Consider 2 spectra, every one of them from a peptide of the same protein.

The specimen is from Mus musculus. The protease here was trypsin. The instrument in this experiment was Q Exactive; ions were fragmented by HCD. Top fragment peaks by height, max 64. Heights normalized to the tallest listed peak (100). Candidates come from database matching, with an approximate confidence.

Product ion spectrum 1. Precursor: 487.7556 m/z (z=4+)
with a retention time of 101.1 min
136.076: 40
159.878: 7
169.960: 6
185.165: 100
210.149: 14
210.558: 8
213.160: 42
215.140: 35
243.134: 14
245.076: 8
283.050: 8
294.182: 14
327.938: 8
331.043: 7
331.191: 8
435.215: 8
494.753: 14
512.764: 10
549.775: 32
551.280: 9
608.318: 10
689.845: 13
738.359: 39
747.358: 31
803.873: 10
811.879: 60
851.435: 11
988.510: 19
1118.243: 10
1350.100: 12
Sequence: IVIEDYVQHLSGYHFK
Posterior probability: 99%
Marked peaks:
136.076  Y immonium
185.165  a2+
213.160  b2+
215.140  internal IE-CO
243.134  internal IE
245.076  internal ED
294.182  y2+
494.753  y8++
549.775  y9-H2O++
608.318  y10++
689.845  y11++
738.359  y6+
747.358  y12++
811.879  y13++
851.435  y7+
988.510  y8+

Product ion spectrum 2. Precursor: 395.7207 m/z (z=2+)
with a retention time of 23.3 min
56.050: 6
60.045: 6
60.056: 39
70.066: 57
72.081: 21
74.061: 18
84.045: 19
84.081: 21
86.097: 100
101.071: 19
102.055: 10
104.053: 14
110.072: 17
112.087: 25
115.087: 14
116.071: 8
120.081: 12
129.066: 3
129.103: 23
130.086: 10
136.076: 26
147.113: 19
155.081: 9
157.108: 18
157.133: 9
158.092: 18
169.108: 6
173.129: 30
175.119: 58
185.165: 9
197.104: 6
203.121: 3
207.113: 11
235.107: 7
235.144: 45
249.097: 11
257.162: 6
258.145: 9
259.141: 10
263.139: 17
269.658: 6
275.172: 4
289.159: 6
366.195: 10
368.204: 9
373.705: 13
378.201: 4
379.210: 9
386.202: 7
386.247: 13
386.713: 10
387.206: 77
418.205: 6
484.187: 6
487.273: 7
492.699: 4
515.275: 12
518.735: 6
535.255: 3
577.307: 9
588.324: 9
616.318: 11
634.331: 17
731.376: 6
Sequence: RGPGFTR
Posterior probability: 95%
Marked peaks:
70.066  P immonium
74.061  T immonium
112.087  R-NH3 immonium
120.081  F immonium
157.108  y1-H2O+
158.092  y1-NH3+
175.119  y1+
197.104  b2-NH3+
258.145  b5++
259.141  y2-NH3+
289.159  y5++
368.204  b4+
386.713  parent-H2O++
387.206  parent-NH3++
515.275  b5+
577.307  y5+
588.324  a6+
616.318  b6+
634.331  y6+

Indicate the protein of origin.
Prostaglandin G/H synthase 2 (Ptgs2, Q05769).

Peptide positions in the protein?
RGPGFTR (202-208), IVIEDYVQHLSGYHFK (329-344).

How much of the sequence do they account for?
The sequence coverage is 23 of 604 residues, equal to 4%.